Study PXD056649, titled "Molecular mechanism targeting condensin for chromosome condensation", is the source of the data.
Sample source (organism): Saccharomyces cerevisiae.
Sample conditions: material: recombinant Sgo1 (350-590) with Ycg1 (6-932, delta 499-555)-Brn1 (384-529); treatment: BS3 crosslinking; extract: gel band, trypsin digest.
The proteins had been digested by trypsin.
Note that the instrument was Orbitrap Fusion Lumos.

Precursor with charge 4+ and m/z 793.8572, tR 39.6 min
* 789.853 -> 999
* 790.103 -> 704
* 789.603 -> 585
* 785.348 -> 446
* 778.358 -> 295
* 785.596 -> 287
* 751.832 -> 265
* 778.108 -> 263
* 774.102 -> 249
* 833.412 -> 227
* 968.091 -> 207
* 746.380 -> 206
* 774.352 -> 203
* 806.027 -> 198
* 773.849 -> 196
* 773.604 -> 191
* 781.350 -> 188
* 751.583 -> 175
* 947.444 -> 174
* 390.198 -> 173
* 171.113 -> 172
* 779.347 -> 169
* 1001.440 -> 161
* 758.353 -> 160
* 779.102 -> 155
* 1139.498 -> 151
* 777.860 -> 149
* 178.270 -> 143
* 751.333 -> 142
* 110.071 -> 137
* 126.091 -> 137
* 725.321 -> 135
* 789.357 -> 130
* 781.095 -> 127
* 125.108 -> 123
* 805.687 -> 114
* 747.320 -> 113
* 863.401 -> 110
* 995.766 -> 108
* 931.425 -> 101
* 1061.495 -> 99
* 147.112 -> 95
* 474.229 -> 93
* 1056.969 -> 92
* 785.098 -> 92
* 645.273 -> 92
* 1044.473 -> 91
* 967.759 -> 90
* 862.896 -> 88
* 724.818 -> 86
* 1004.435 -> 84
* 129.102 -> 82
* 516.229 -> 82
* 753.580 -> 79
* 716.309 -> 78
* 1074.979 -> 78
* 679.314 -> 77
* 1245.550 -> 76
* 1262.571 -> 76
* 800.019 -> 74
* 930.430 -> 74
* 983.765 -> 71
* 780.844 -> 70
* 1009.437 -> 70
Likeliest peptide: [Acetyl]-KTEDEIHEDTAHLM[Oxidation]TTSNNNSNNKNEK
Match confidence: probable
Mods: acetylation on the N-terminus and oxidation on M14
Cleavages seen: 16 of 26
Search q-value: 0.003
Protein's organism: Saccharomyces cerevisiae
Order not shown by the fragments: E3-D4, H7-E8, D9-A11, M14-T16, S17-N18, N22-K24, N25-E26
What each peak is:
789.853,prec-NH3⁴⁺ isotope
790.103,prec-NH3⁴⁺ 2nd isotope
789.603,prec-NH3⁴⁺
778.358,prec-CH4SO⁴⁺ 2nd isotope
751.832,y26⁴⁺ 2nd isotope
778.108,prec-CH4SO⁴⁺ isotope
833.412,y7
968.091,y25³⁺ isotope
746.380,y6
806.027,y21³⁺ isotope
781.350,b13²⁺
751.583,y26⁴⁺ isotope
947.444,y8
390.198,y3
171.113,b1
1001.440,y26³⁺
758.353,b6
777.860,prec-CH4SO⁴⁺
751.333,y26⁴⁺
110.071,H immonium
725.321,b12²⁺ isotope
789.357,prec-H2O⁴⁺
805.687,y21³⁺
863.401,y15²⁺ isotope
931.425,y16²⁺
1061.495,y9
147.112,y1
474.229,y8²⁺
645.273,b5
1044.473,y9-NH3
967.759,y25³⁺
862.896,y15²⁺
724.818,b12²⁺
129.102,y1-H2O
516.229,b4
716.309,b12-NH3²⁺
1074.979,y19²⁺
1245.550,y11-NH3
1262.571,y11
930.430,y8-NH3
1009.437,b26³⁺